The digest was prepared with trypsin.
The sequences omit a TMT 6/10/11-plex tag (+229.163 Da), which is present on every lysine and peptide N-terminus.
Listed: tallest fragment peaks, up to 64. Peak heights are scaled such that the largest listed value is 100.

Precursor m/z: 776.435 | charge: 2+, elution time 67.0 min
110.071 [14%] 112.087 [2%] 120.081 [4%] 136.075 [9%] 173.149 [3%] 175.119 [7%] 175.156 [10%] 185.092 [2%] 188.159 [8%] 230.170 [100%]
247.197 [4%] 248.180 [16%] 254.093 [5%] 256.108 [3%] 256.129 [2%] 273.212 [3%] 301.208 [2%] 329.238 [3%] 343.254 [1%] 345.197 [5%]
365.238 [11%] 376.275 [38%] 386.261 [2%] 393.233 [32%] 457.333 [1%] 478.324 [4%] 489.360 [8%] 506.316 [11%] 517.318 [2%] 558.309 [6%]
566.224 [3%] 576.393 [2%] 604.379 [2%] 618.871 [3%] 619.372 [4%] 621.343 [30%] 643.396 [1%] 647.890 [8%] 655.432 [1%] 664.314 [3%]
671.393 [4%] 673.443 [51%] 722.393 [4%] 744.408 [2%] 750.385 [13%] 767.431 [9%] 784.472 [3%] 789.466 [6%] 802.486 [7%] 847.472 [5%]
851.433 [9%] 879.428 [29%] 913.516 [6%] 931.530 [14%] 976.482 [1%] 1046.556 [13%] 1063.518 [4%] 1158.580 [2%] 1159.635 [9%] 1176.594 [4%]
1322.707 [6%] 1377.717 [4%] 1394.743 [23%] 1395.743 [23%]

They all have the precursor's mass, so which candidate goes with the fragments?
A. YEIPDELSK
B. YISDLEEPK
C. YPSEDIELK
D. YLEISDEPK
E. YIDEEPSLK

YIDEEPSLK, choice E. Matched b and y ions: 6 for A, 6 for B, 6 for C, 6 for D and 16 for E.

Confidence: secure
Annotation: 136.075 imm(Y) | 185.092 PS internal | 230.170 tag ion | 365.238 a(1) | 376.275 y(1) | 393.233 b(1) | 478.324 a(2) | 489.360 y(2) | 506.316 b(2) | 576.393 y(3) | 621.343 b(3) | 655.432 y(4)-H2O | 673.443 y(4) | 722.393 a(4) | 750.385 b(4) | 767.431 p-H2O++ | 784.472 y(5)-H2O | 802.486 y(5) | 851.433 a(5) | 879.428 b(5) | 913.516 y(6)-H2O | 931.530 y(6) | 976.482 b(6) | 1046.556 y(7) | 1063.518 b(7) | 1158.580 b(8)-H2O | 1159.635 y(8) | 1176.594 b(8)